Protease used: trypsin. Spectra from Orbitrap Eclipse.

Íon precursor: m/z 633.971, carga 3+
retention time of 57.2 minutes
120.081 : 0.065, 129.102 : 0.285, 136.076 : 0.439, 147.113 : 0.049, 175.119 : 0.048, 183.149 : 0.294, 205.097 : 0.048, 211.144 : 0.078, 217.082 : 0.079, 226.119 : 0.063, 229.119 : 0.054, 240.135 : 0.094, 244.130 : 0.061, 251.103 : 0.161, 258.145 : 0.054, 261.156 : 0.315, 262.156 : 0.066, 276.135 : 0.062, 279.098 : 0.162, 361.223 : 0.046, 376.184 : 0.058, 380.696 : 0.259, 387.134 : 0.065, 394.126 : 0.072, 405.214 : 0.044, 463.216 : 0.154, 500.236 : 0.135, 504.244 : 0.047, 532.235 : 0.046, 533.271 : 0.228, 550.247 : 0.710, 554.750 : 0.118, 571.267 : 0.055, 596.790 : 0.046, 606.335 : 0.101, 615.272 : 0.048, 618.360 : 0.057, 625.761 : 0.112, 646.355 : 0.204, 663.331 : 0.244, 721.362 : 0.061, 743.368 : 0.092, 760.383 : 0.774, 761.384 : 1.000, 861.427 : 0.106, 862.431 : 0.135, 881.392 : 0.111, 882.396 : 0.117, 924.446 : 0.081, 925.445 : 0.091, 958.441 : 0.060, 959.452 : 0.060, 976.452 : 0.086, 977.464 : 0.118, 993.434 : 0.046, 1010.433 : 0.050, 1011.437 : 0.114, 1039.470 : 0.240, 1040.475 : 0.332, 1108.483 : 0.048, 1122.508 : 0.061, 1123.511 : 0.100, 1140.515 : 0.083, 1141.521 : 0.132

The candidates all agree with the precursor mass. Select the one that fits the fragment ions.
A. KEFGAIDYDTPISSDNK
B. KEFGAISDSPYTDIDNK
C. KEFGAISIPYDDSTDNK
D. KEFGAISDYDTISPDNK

Answer: A, KEFGAIDYDTPISSDNK.

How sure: 99%
What each peak is: 147.113 = y1, 261.156 = y2, 376.184 = y3, 463.216 = y4, 550.247 = y5, 663.331 = y6, 760.383 = y7, 380.696 = y7++, 861.427 = y8, 976.452 = y9, 258.145 = b2, 405.214 = b3, 533.271 = b5, 646.355 = b6, 761.384 = b7, 924.446 = b8, 1039.470 = b9, 1140.515 = b10, 129.102 = y1-H2O, 244.130 = y2-NH3, 532.235 = y5-H2O, 958.441 = y9-H2O, 240.135 = b2-H2O, 743.368 = b7-H2O, 1122.508 = b10-H2O, 618.360 = a6, 183.149 = int PI-CO, 205.097 = int FG, 211.144 = int PI, 217.082 = int DT, 229.119 = int ID, 251.103 = int DY-CO, 276.135 = int FGA, 279.098 = int DY, 394.126 = int DYD, 500.236 = int PISSD, 120.081 = immonium F, 136.076 = immonium Y, 925.445 = b8 isotope, 959.452 = y9-H2O isotope